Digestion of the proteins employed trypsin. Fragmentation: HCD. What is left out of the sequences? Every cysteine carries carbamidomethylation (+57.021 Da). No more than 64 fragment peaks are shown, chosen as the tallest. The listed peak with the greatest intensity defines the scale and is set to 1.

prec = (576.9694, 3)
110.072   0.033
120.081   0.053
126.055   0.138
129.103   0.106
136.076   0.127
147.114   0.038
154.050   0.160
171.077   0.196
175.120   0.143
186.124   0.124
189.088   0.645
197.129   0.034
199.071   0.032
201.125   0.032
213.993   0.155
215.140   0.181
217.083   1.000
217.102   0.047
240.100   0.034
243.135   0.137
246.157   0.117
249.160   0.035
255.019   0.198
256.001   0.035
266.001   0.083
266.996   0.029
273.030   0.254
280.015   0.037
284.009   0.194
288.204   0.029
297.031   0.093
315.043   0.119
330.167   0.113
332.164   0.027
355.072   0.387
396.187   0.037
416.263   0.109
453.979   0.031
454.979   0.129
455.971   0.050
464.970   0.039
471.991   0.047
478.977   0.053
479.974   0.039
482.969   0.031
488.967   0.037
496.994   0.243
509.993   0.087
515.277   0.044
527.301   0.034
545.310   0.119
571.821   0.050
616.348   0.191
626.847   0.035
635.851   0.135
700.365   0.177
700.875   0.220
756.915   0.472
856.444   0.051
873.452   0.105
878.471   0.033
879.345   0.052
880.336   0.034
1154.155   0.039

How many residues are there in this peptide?
The peptide has 14 residues.

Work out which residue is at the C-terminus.
Arginine, symbol R.

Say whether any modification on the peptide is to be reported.
The answer is no.

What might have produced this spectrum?
SELEQLRQEAEQLR
Match confidence: 99%

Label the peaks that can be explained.
b2 (217.08), a2 (189.09), y12++ (756.92), y5 (616.35), int. EL-CO (215.14), y11++ (700.37), y1 (175.12), int. EL (243.14), y10++ (635.85), y4 (545.31), b3 (330.17), y3 (416.26), y7 (873.45), b7 (856.44), y9++ (571.82), y8++ (515.28), y10-H2O++ (626.85), y4-H2O (527.30), b2-H2O (199.07), y2 (288.20)

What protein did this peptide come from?
Guanine nucleotide-binding protein G(I)/G(S)/G(T) subunit beta-2 (GNB2, P62879), residues 2 to 15; number of other genes with the same peptide: 1.

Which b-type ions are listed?
b2, b3 and b7.

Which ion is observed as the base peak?
m/z 217.083 is identified as b2, representing the first 2 residues (SE), charge 1+.